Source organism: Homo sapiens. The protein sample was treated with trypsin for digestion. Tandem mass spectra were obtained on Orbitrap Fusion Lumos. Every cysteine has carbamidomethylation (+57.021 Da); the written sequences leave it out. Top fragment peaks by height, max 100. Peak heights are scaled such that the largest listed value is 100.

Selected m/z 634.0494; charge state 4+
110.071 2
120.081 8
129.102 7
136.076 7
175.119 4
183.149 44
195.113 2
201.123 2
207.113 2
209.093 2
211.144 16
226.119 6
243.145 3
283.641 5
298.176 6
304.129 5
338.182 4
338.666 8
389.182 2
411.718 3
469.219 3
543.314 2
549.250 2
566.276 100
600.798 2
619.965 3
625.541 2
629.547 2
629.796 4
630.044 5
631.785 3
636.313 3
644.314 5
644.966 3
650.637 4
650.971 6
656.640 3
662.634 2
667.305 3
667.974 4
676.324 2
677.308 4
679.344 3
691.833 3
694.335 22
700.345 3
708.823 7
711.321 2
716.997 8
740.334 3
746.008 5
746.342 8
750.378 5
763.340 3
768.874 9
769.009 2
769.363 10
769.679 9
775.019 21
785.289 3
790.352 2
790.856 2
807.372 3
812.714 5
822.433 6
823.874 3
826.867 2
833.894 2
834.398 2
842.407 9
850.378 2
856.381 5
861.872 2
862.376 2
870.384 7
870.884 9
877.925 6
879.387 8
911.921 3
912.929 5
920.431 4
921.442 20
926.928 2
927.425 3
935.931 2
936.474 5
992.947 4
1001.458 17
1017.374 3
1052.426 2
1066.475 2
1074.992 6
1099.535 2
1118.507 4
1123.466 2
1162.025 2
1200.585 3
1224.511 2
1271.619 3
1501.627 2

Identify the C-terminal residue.
Arginine, R.

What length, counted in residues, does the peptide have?
Length: 21 residues.

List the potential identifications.
PLSSFCSAFHQATYNKQPMYR (confidence 0.99)

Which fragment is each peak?
ion	m/z
immonium H	110.071
immonium F	120.081
immonium Y	136.076
y1	175.119
a2	183.149
internal LS	201.123
b2	211.144
internal QP	226.119
internal NK	243.145
y4++	283.641
b3	298.176
y2	338.182
y6++	411.718
y3	469.219
y4-NH3	549.250
y4	566.276
y9++	600.798
p-H2O++++	629.547
p-NH3++++	629.796
p-NH3++++ isotope	630.044
b11++	631.785
y10++	636.313
b17+++	656.640
b12++	667.305
y16+++	667.974
y5-NH3	677.308
y11-NH3++	691.833
y5	694.335
y11++	700.345
b13-H2O++	708.823
y17+++	716.997
y18+++	746.008
y18+++ isotope	746.342
y12++	768.874
y19+++	775.019
b14-H2O++	790.352
b14-H2O++ isotope	790.856
y20+++	812.714
y6	822.433
y13-NH3++	833.894
y13-NH3++ isotope	834.398
y13++	842.407
b8	850.378
b15++	856.381
y14++	877.925
b16-NH3++	911.921
y15-NH3++	912.929
b16++	920.431
y15++	921.442
y7	936.474
y16-NH3++	992.947
y16++	1001.458
y17-NH3++	1066.475
y17++	1074.992
y8	1099.535
y18++	1118.507
y19++	1162.025
y9	1200.585
y10	1271.619